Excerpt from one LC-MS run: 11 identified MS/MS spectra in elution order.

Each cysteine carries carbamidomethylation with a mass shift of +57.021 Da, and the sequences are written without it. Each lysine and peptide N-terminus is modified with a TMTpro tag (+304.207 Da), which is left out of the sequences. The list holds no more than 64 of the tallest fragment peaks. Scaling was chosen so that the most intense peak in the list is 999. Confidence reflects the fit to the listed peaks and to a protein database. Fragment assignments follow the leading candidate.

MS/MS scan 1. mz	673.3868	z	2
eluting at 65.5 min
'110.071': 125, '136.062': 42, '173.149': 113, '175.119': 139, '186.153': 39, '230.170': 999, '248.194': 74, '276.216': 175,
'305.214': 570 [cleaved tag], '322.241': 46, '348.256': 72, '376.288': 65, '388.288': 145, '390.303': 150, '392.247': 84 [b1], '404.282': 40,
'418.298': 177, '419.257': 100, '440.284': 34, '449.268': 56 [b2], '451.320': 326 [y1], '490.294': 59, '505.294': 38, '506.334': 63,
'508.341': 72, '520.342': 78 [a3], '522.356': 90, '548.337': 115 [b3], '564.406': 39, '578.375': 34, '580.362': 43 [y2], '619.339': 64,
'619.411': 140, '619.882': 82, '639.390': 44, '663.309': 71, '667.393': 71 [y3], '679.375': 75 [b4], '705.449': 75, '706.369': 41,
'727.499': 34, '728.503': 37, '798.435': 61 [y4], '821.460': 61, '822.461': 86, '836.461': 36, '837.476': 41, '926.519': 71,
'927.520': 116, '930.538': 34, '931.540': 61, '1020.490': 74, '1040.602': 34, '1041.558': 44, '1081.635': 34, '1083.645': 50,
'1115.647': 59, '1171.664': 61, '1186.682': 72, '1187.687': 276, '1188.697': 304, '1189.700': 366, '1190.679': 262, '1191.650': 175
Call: SGVMSEK (prob. 90%)
Calculated mass: 1344.7568 Da; Error: +1.6 ppm; Residues the ladder does not order: none

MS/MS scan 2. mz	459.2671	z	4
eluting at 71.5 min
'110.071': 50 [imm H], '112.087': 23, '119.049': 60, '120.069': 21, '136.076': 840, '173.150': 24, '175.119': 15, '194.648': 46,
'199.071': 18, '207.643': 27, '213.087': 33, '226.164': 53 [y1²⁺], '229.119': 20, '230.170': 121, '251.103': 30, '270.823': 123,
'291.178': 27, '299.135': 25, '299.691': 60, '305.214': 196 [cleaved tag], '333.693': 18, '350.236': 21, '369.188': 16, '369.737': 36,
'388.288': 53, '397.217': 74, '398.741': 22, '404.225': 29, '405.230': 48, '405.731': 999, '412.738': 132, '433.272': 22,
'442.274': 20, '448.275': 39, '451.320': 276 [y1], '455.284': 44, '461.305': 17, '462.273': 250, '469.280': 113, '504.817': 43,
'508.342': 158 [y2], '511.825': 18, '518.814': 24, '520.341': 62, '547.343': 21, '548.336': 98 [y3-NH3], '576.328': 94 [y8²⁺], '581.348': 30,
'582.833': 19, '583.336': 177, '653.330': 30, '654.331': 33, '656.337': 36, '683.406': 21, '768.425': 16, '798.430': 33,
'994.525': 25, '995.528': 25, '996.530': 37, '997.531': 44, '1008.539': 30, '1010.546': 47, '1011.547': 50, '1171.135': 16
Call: LQHLAESWGGK (prob. 90%)
Calculated mass: 1833.0394 Da; Error: -0.1 ppm; Residues the ladder does not order: L1-H3, L4-G9

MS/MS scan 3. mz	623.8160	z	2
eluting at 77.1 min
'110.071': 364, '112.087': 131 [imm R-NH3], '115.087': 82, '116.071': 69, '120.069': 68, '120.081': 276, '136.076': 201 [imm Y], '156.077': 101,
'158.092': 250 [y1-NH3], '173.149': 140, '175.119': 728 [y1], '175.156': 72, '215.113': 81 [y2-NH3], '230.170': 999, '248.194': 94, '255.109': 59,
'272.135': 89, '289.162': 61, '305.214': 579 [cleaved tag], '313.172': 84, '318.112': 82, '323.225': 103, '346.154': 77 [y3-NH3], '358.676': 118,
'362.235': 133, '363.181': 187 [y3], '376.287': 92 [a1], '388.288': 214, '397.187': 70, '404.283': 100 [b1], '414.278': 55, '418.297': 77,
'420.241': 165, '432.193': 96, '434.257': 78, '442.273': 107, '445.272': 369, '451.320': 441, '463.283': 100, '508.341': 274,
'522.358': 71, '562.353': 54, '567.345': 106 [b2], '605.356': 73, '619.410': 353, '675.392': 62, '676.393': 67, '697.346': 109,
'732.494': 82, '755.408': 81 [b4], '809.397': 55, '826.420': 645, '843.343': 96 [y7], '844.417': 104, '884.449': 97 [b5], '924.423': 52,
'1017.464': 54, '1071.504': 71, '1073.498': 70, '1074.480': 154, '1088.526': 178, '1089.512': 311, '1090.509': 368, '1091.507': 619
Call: VYMGEMGR (prob. 98%)
Calculated mass: 1245.6171 Da; Error: +0.3 ppm; Residues the ladder does not order: M3-G4, M6-G7

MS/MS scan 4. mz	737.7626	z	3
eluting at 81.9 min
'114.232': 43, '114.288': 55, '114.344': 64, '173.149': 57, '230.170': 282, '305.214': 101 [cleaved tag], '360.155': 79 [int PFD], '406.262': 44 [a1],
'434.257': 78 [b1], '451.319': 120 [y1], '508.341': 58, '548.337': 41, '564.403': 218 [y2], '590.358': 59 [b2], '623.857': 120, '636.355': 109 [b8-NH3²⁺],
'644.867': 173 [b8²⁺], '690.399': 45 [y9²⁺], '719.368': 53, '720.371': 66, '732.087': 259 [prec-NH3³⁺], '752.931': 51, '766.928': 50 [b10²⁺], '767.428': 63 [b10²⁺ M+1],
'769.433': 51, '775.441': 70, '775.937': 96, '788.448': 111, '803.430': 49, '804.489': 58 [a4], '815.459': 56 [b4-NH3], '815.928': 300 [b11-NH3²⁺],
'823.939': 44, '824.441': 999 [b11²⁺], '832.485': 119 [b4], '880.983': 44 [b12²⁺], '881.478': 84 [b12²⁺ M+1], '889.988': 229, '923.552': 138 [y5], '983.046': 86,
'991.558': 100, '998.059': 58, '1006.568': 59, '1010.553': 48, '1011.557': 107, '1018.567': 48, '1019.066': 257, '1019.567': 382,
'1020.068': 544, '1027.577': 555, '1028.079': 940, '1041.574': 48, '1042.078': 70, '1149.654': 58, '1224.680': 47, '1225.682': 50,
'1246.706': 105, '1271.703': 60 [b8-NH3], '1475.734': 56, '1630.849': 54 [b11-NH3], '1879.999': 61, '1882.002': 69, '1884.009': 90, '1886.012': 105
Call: ERLEAQTRPFDLK (prob. 99%)
Calculated mass: 2210.2668 Da; Error: -0.4 ppm; Residues the ladder does not order: L3-E4, A5-R8, P9-F10

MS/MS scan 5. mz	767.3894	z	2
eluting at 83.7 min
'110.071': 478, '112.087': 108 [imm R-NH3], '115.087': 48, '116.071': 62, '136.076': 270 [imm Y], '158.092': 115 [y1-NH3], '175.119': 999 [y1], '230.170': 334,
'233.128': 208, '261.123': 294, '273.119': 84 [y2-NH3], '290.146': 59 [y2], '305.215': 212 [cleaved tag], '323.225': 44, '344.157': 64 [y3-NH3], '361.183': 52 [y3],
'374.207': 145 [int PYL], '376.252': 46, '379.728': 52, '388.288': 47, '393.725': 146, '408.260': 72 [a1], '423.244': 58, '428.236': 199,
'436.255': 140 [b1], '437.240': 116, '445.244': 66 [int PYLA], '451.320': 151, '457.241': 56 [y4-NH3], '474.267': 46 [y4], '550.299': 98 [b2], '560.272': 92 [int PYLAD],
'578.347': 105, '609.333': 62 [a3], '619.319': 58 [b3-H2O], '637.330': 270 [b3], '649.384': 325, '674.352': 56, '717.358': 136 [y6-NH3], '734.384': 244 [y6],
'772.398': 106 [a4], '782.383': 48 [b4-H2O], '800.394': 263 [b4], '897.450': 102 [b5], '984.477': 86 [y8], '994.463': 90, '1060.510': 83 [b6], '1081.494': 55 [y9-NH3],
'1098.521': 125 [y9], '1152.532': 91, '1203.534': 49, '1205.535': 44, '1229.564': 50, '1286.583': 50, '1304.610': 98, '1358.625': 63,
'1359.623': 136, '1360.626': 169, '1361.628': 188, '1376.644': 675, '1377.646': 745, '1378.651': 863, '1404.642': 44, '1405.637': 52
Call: MNSYPYLADR (prob. 99%)
Calculated mass: 1532.7618 Da; Error: +1.6 ppm; Residues the ladder does not order: none

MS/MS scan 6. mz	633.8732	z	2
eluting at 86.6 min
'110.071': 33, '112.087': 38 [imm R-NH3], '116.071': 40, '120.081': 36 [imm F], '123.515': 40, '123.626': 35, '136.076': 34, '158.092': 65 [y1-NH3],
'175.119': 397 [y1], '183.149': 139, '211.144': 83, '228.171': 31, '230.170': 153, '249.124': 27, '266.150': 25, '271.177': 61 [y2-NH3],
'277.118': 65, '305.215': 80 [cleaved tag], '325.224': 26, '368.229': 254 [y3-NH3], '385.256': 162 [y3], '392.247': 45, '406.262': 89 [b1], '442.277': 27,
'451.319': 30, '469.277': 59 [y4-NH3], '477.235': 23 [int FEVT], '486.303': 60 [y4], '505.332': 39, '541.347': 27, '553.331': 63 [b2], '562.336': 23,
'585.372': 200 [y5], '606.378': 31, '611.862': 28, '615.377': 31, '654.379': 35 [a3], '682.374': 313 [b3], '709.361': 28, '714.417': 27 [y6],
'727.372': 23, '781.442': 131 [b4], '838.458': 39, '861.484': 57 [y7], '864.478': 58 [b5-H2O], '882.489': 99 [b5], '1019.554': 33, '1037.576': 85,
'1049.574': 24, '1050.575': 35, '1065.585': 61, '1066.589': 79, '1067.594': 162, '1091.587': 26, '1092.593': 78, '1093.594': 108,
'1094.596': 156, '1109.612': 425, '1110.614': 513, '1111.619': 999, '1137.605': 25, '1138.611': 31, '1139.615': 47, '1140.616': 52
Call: TFEVTPIR (prob. 99%)
Calculated mass: 1265.7304 Da; Error: +1.1 ppm; Residues the ladder does not order: P6-I7

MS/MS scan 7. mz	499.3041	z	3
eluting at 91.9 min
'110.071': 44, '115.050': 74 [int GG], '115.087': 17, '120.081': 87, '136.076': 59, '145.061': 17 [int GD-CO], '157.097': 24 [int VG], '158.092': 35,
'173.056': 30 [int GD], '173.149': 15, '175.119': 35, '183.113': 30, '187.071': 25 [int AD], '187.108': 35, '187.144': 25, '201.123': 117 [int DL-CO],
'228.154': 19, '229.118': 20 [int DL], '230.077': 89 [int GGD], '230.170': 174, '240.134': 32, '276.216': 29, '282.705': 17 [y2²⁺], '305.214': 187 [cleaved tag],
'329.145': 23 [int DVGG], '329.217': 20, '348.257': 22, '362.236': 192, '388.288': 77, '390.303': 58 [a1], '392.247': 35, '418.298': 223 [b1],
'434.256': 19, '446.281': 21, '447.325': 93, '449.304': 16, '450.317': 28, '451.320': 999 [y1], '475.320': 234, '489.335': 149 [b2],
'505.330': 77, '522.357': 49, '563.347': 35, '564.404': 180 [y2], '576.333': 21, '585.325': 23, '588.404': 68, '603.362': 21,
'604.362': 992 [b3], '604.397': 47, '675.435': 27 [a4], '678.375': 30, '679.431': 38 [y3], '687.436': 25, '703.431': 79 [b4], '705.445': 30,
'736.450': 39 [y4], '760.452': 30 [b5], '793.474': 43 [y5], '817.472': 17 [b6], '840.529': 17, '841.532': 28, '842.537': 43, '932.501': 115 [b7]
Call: LADVGGDLK (prob. 99%)
Calculated mass: 1494.8903 Da; Error: +0.1 ppm; Residues the ladder does not order: none

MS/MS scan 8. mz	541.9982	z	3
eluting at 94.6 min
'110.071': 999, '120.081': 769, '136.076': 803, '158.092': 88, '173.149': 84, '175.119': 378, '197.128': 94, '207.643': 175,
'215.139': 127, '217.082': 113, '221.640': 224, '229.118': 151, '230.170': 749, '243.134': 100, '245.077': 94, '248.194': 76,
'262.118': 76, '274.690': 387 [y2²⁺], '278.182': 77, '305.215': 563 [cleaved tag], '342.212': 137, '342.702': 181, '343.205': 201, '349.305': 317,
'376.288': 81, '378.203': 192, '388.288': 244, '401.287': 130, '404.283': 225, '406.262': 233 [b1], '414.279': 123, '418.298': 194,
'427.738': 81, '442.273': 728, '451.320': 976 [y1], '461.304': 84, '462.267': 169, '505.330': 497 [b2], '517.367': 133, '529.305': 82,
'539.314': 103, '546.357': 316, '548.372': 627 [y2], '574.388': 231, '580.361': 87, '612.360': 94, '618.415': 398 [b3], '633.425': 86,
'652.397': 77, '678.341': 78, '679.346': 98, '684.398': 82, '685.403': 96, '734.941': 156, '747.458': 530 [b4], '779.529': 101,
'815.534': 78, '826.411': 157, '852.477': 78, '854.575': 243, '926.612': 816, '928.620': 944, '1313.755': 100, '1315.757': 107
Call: TVLEIDTPK (prob. 99%)
Calculated mass: 1622.9740 Da; Error: -0.8 ppm; Residues the ladder does not order: I5-T7

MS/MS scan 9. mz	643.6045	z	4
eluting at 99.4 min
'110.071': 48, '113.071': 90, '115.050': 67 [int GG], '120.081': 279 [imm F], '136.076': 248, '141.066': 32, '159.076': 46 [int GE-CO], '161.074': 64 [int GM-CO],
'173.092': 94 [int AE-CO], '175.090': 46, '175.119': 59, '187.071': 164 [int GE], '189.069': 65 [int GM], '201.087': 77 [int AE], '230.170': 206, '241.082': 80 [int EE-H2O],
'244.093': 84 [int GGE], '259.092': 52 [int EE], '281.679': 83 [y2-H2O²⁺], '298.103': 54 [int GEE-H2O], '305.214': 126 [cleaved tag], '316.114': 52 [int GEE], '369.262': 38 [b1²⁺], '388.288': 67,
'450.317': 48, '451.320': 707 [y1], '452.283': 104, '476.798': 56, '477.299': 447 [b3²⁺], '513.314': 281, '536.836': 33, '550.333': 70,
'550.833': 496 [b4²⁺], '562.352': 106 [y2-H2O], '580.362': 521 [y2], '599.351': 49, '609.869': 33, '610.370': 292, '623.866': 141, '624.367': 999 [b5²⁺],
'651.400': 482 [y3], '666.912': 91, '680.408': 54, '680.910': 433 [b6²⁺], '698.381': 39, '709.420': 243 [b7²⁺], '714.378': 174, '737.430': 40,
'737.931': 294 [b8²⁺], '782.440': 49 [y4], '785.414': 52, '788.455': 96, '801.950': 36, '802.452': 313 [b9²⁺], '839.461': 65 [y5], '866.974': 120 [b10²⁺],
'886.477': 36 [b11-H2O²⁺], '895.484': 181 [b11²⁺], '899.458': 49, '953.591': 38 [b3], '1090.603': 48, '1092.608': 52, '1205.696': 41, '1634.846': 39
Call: KTDFFIGGEEGMAEK (prob. 99%)
Calculated mass: 2570.3872 Da; Error: +0.7 ppm; Residues the ladder does not order: T2-D3
Probably mixed in: FFDANYDGKDYDPVAAR, charge 4, m/z 643.83; its peaks: 175.119 y1; 513.314 y5; 599.351 b2; 714.378 b3; 785.414 b4; 899.458 b5

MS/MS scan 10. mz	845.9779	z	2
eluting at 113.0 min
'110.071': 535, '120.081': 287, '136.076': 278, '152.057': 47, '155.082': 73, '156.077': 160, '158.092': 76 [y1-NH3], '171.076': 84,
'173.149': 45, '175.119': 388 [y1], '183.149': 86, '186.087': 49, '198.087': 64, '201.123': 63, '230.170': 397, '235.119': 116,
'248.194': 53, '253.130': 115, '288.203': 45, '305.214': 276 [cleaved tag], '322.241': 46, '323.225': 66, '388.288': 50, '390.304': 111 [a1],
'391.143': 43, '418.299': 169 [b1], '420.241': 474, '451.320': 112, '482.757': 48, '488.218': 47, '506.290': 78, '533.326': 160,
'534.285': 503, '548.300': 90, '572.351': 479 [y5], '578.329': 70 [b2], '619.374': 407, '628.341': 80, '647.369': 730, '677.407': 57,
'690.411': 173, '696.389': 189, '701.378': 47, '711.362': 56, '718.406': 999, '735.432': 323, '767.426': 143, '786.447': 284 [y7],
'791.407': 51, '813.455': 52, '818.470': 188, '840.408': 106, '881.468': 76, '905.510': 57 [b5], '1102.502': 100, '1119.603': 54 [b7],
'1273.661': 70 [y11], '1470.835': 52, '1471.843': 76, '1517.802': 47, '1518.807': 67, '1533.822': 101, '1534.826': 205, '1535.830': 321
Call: ICVLDVDLQGVR (prob. 99%)
Calculated mass: 1689.9408 Da; Error: +0.2 ppm; Residues the ladder does not order: V3-D5, V6-D7, L8-V11
Probably mixed in: DLYANNVLSGGTTMYPGIADR, charge 3, m/z 844.76; its peaks: 533.326 b2; 628.341 y6; 696.389 b3; 767.426 b4; 791.407 y7; 881.468 b5

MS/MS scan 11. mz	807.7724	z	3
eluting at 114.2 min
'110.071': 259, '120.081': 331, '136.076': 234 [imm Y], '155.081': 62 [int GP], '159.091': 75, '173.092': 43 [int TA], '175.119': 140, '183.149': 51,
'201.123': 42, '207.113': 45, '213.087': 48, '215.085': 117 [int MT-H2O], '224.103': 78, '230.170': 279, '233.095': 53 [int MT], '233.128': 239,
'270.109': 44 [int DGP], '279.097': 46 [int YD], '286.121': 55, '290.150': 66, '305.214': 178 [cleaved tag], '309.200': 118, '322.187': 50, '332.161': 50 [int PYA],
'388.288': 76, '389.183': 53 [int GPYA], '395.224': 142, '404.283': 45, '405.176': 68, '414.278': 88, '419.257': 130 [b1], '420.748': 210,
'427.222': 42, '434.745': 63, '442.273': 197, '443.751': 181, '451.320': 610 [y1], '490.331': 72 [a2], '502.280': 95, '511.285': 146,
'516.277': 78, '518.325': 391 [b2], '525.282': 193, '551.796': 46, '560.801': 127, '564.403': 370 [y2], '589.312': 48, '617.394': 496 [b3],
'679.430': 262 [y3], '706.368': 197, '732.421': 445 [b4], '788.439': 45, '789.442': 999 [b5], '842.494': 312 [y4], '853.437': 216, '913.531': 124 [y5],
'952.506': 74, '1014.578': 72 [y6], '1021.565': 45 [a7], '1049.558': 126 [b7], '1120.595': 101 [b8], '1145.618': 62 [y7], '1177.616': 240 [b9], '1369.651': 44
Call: NVVDGPYAGVMTAYDLK (prob. 99%)
Calculated mass: 2420.2907 Da; Error: +1.9 ppm; Residues the ladder does not order: P6-Y7

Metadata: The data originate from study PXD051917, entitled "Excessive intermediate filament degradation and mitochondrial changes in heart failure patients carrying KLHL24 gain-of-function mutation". Species of origin: Homo sapiens. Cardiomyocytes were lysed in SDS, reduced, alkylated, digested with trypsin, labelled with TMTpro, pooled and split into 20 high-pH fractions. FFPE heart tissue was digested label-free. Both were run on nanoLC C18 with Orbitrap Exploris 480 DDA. Peptides were generated by digestion with trypsin. Fragmentation was carried out by HCD, with Orbitrap Exploris 480 as the instrument.